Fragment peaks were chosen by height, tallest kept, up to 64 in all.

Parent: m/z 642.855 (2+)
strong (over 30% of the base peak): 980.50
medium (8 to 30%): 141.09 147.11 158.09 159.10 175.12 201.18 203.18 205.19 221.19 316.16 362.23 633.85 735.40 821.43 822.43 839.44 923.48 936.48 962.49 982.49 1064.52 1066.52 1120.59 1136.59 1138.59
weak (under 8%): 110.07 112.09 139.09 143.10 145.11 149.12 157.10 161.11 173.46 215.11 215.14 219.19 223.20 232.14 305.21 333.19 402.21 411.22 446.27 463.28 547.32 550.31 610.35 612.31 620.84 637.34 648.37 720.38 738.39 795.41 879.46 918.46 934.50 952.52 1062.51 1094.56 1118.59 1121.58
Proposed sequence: (itraq8)-GTSSTTITGR (secure)
Mods: an iTRAQ 8-plex tag on the N-terminus | Elemental formula: C45[13C]7H93N16[15N]O20 | Share of listed intensity explained: 33% | Backbone bonds with an ion: 9 of 9 | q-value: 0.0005
Peaks accounted for:
175.12: y1
232.14: y2
333.19: y3
446.27: y4
547.32: y5
648.37: y6
735.40: y7
822.43: y8
923.48: y9
362.23: b1
463.28: b2
550.31: b3
637.34: b4
738.39: b5
839.44: b6
952.52: b7
158.09: y1-NH3
215.11: y2-NH3
316.16: y3-NH3
720.38: b5-H2O
821.43: b6-H2O
934.50: b7-H2O
633.85: prec-H2O²⁺
112.09: immonium R-NH3

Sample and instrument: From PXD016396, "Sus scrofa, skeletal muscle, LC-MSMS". Organism: Sus scrofa domesticus. Recorded for this sample: run type: fraction series; strain: Duroc x Landrace x Large White crossbred; material: longissimus dorsi skeletal muscle; multiplexed diets: control (1.31% lysine), lysine deficiency (0.83% lysine), lysine rescue, pooled reference; fraction: 14. The peptides result from digestion with trypsin. Tandem mass spectra were obtained on Orbitrap Fusion by means of HCD fragmentation.